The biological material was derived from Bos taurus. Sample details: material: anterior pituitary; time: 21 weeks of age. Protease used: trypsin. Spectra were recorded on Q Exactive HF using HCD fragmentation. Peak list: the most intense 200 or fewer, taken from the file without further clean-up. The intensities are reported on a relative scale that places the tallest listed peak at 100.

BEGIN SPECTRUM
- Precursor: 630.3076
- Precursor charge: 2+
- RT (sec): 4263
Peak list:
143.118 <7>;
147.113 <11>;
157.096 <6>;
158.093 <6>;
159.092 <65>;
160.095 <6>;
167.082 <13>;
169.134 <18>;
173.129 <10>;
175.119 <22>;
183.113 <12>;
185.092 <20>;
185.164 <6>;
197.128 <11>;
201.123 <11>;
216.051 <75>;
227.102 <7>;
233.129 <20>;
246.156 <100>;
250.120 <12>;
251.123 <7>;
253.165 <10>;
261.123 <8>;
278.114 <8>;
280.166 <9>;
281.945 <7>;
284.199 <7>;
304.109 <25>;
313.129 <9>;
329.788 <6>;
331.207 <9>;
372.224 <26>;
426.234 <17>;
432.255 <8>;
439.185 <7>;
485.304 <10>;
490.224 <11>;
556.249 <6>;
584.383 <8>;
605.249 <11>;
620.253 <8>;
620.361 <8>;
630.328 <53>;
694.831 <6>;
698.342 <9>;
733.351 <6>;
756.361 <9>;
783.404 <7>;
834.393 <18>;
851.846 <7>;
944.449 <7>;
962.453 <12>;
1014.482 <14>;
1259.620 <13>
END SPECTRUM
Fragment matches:
mz,ion
175.12,y1
246.16,y2
490.22,y4
605.25,y5
733.35,y6
834.39,y7
962.45,y8
185.09,b2
426.23,b4
1014.48,b9
158.09,y1-NH3
944.45,y8-H2O
167.08,b2-H2O
280.17,b3-H2O
157.10,a2
1259.62,precursor
Possible identities:
1. PSLQTKDEDAR (0.90)
Theoretical neutral mass: 1258.6153 Da
Cleavages seen: 8 of 10
Peptide ends: one end was not made by the enzyme
Residues whose order the peaks leave open: P1-S2, E8-D9